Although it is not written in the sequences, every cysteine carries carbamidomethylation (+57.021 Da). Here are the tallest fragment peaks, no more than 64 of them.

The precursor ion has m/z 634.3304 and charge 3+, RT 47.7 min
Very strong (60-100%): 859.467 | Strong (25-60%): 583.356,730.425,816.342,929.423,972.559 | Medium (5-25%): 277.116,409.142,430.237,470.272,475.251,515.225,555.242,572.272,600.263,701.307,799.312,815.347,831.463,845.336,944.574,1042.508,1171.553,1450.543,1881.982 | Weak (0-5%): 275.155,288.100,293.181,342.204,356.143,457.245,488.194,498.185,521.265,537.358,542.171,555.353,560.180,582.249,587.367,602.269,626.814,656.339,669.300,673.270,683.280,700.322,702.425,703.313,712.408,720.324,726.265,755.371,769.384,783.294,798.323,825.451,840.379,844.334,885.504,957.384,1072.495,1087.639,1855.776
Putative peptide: RALELFELIDEN(-nh3)EAAGK
ID confidence: 0.75
Competing matches: none of these 0.25
Precursor neutral mass: 1899.969 Da
Annotation: 277.116 [int(FE)] | 342.204 [int(LID)] | 430.237 [b7++] | 457.245 [y5-H2O] | 470.272 [b4] | 475.251 [y5] | 555.242 [y6-NH3] | 572.272 [y6] | 583.356 [b5] | 701.307 [y7] | 702.425 [a6] | 712.408 [b6-H2O] | 730.425 [b6] | 769.384 [b13-H2O++] | 798.323 [y8-H2O] | 799.312 [y8-NH3] | 816.342 [y8] | 859.467 [b7] | 929.423 [y9] | 972.559 [b8] | 1042.508 [y10] | 1171.553 [y11]

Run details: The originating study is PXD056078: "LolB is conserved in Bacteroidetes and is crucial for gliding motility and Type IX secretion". Sample source (organism): Flavobacterium johnsoniae. The sample was digested using trypsin. The peptides were measured on timsTOF Pro.